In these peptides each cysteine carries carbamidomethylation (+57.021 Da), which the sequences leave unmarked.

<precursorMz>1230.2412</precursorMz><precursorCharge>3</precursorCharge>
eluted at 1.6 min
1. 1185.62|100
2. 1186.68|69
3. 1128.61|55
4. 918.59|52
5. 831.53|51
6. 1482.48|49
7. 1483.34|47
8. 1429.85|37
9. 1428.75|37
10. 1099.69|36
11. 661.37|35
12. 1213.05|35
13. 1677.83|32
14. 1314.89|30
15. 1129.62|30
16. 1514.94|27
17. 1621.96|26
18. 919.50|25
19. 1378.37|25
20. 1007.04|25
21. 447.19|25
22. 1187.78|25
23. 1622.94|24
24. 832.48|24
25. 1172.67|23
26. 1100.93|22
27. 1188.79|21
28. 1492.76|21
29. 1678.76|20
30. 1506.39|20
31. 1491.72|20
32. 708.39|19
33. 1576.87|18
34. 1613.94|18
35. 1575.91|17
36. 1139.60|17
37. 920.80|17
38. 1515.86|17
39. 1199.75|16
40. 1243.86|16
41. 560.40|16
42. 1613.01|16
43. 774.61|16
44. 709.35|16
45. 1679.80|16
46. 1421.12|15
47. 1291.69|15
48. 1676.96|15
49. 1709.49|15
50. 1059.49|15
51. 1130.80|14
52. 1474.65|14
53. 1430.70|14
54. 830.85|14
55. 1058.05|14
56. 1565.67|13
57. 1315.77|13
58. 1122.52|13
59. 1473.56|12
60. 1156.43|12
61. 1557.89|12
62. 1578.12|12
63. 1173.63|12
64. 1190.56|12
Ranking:
#1 GNTPEQVPEHMASLWGDYTFNEGPLSGLTLGTGGR: high
Calculated mass: 3687.7264 Da
Explained intensity: 68%
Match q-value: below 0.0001
Observed mass: 3687.702 Da
Matched peaks:
- y13, 1185.62
- y13 13C, 1186.68
- y12, 1128.61
- y10, 918.59
- y9, 831.53
- y28++, 1482.48
- b26++, 1429.85
- y15, 1428.75
- y21++, 1099.69
- y7, 661.37
- b15, 1677.83
- y14, 1314.89
- y12 13C, 1129.62
- b28++, 1514.94
- b30++, 1621.96
- y10 13C, 919.50
- y5, 447.19
- y9 13C, 832.48
- b14 13C, 1492.76
- b15 13C, 1678.76
- b14, 1491.72
- b7-H2O, 708.39
- y16 13C, 1576.87
- y16, 1575.91
- y32+++, 1139.60
- y18++, 920.80
- y23++, 1199.75
- y6, 560.40
- b30-H2O++, 1613.01
- b26-NH3++ or b26-H2O++, 1421.12
- b12 or y25-H2O++, 1291.69
- y17, 1676.96
- b14-NH3, 1474.65
- b29++, 1565.67
- y14 13C, 1315.77
- y22++, 1156.43
- y16-H2O, 1557.89
- y23-H2O++, 1190.56

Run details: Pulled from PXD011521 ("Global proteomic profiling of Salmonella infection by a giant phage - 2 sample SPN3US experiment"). For digestion, trypsin was used. The measurements were made on LTQ Orbitrap Velos. Fragment masses are of low resolution, good to about 0.5 m/z.